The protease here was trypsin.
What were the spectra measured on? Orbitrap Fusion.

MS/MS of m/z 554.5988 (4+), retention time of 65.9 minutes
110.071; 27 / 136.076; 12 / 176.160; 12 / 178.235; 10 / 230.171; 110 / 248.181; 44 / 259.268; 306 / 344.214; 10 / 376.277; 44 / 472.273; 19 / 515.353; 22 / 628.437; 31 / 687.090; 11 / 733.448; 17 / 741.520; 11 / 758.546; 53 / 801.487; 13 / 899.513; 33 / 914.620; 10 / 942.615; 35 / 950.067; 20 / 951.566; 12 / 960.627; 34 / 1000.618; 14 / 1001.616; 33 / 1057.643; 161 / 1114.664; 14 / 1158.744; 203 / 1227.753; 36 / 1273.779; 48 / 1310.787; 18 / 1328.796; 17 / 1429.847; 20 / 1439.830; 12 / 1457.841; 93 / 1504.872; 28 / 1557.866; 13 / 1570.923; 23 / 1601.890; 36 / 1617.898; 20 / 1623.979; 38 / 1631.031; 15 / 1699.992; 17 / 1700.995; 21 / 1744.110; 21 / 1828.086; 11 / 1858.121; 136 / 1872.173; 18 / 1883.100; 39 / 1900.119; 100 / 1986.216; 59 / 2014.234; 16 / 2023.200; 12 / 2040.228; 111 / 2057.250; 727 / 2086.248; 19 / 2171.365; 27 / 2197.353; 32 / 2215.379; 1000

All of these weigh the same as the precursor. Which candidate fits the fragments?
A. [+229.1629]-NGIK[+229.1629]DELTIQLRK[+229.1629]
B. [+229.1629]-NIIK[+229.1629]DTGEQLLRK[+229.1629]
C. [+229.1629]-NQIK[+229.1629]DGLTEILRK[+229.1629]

The peptide is [+229.1629]-NQIK[+229.1629]DGLTEILRK[+229.1629] (C). Per candidate, the matched b and y ions number 4 for A, 6 for B and 16 for C.

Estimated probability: 0.99
Labelled peaks: 230.171 is whole tag | 344.214 is b(1) | 376.277 is y(1) | 472.273 is b(2) | 515.353 is y(2)-NH3 | 628.437 is y(3)-NH3 | 741.520 is y(4)-NH3 | 758.546 is y(4) | 914.620 is a(4) | 942.615 is b(4) | 1057.643 is b(5) | 1114.664 is b(6) | 1158.744 is y(8) | 1227.753 is b(7) | 1273.779 is y(9) | 1310.787 is b(8)-H2O | 1328.796 is b(8) | 1429.847 is a(9) | 1439.830 is b(9)-H2O | 1457.841 is b(9) | 1570.923 is b(10) | 1631.031 is y(10) | 1744.110 is y(11) | 1872.173 is y(12) | 2215.379 is precursor